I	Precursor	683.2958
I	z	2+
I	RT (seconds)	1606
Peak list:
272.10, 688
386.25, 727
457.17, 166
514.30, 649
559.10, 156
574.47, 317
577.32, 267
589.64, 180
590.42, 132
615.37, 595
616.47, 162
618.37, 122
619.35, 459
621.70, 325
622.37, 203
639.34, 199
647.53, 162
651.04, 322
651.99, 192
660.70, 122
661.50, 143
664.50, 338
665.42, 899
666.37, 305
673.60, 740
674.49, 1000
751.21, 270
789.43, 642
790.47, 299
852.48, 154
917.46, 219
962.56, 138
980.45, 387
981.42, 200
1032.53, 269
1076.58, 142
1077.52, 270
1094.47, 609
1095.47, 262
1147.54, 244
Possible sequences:
1. AFDDQC[Propionamide]TGANPR - 0.99
Molecular formula: C55H84N18O21S | Precursor mass error: -0.6 ppm | Share of listed intensity explained: 61% | Backbone bonds with an ion: 9 of 11 | Precursor neutral mass: 1364.577 Da | Cleavage: one end was not made by the enzyme
Peak labels: y2 272.10; y3 386.25; y4 457.17; y5 514.30; y6 615.37; y7 789.43; y8 917.46; y9 1032.53; y10 1147.54; y10²⁺ 574.47; b5 577.32; b6 751.21; b7 852.48; b9 980.45; b10 1094.47; b10-NH3 1077.52; p-H2O²⁺ 674.49; y6 M+1 616.47; y7 M+1 790.47; b9 M+1 981.42; b10 M+1 1095.47

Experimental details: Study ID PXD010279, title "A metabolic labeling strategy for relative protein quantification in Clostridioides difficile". The sample was sourced from Clostridioides difficile 630. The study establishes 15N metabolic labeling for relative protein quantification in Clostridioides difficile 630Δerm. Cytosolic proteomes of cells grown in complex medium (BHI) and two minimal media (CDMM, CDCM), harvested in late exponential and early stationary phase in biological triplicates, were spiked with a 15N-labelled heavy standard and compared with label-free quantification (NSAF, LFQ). The sample: strain: 630Δerm; material: cells; extract: cytosolic protein fraction; medium: brain heart infusion (BHI) complex medium; time: late exponential phase; internal standard: 15N-labelled cells grown on 15N-CDCM. The peptides result from digestion with trypsin. The peptide ions were fragmented by CID; the mass spectrometer was LTQ Orbitrap Velos. MS2 resolution: low (0.5 m/z tolerance).